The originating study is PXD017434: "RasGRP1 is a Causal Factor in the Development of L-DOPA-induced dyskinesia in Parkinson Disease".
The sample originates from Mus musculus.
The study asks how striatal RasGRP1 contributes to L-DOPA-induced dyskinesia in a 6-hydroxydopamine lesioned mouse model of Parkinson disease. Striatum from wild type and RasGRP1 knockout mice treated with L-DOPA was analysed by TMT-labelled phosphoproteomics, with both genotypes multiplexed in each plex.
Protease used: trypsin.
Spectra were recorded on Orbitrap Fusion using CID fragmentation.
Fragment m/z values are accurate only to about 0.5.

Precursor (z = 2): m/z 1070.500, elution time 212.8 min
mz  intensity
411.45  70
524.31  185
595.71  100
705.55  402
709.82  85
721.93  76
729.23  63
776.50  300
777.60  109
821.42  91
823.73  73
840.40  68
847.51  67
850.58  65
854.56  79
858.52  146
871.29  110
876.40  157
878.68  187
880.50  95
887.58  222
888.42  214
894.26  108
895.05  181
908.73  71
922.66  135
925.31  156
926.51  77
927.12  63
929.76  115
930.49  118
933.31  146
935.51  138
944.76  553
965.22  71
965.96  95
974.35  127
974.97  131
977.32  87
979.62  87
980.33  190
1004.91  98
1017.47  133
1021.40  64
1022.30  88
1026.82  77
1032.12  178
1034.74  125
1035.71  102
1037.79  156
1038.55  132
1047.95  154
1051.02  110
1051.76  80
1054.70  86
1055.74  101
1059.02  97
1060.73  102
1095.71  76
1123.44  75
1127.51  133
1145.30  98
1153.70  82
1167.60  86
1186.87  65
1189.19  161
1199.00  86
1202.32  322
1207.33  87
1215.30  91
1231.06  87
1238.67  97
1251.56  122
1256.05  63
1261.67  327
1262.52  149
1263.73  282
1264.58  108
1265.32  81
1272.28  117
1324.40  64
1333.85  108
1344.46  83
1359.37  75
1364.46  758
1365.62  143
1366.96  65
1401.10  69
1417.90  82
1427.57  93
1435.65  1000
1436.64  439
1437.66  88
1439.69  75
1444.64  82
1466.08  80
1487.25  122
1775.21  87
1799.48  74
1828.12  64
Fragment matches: 705.55 (y6+); 776.50 (y7+ +A); 1167.60 (y10+ +DYI); 876.40 (b5+); 1251.56 (b8+ +PDY); 1364.46 (b9+ +I); 1435.65 (b10+ +A); 777.60 (y7+ isotope); 1365.62 (b9+ isotope); 1436.64 (b10+ isotope)
Peptide: [+229.1629]-TFC[+57.0215]GT[+79.9663]PDYIAPEIIAY
Confidence in the match: fair
Other candidates: [+229.1629]-T[+79.9663]FC[+57.0215]GTPDYIAPEIIAY (speculative)
Localization is not certain.
Neutral mass: 2138.985 Da